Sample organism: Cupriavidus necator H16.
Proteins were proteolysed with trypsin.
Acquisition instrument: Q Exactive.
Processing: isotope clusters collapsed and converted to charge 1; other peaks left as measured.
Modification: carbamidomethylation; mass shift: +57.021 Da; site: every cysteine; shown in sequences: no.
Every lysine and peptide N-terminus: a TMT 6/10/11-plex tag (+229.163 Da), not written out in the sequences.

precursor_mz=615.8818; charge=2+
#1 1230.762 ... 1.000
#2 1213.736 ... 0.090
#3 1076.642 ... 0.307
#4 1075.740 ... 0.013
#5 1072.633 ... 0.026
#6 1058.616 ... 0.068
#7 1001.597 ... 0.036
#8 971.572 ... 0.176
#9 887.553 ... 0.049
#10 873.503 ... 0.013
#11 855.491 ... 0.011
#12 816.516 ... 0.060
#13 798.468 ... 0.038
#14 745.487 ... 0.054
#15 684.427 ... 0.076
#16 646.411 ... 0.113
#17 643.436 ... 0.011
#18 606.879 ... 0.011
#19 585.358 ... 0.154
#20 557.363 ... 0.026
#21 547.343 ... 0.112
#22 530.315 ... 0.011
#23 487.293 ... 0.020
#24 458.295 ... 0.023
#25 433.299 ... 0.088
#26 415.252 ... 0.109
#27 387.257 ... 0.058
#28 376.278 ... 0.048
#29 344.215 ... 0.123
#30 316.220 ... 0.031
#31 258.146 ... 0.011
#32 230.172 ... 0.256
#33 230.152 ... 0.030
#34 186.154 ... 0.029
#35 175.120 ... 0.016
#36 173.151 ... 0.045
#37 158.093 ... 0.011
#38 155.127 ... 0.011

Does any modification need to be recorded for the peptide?
No, there is none to report.

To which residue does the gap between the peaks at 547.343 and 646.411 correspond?
Difference 99.068, in line with valine (V) (residue mass 99.068).

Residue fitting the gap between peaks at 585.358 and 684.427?
The spacing of 99.069 matches valine (V), whose residue mass is 99.068.

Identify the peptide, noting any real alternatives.
NAAVVNGK (99%)

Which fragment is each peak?
  230.172 cleaved tag
  316.220 a1
  344.215 b1
  376.278 y1
  387.257 a2
  415.252 b2
  433.299 y2
  458.295 a3
  530.315 y3-NH3
  547.343 y3
  557.363 a4
  585.358 b4
  606.879 precursor-H2O^2
  646.411 y4
  684.427 b5
  745.487 y5
  798.468 b6
  816.516 y6
  855.491 b7
  887.553 y7
  1230.762 precursor